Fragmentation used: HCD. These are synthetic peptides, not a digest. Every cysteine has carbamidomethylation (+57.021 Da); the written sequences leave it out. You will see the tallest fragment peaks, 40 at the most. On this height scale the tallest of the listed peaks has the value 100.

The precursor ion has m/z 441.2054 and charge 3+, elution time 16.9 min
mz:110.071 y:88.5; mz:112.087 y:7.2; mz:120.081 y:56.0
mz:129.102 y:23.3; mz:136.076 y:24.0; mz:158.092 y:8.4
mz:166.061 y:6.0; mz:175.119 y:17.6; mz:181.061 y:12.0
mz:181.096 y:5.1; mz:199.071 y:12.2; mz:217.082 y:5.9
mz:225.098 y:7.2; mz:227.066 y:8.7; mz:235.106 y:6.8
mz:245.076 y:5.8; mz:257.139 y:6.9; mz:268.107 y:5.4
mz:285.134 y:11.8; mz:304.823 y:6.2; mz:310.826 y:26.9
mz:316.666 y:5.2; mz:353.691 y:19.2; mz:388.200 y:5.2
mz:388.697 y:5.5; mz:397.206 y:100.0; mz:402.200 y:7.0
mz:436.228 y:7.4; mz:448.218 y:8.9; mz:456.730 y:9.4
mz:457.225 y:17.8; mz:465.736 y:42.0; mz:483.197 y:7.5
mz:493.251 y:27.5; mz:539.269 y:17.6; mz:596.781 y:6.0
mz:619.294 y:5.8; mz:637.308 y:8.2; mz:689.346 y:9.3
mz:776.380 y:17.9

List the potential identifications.
EDFHSGRGGFGR (near certain, 99%)

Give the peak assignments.
imm(H) (110.071); imm(R-NH3) (112.087); imm(F) (120.081); y1-NH3+ (158.092); y1+ (175.119); a2+ (217.082); int. HS (225.098); b2-H2O+ (227.066); b2+ (245.076); int. FH-CO (257.139); int. FH (285.134); y9+++ (310.826); y6-NH3++ (316.666); y7++ (353.691); y8-H2O++ (388.200); y8-NH3++ (388.697); y8++ (397.206); y4+ (436.228); y9-H2O++ (456.730); y9-NH3++ (457.225); y9++ (465.736); y5+ (493.251); y10++ (539.269); y11++ (596.781); y7-NH3+ (689.346); y8-NH3+ (776.380)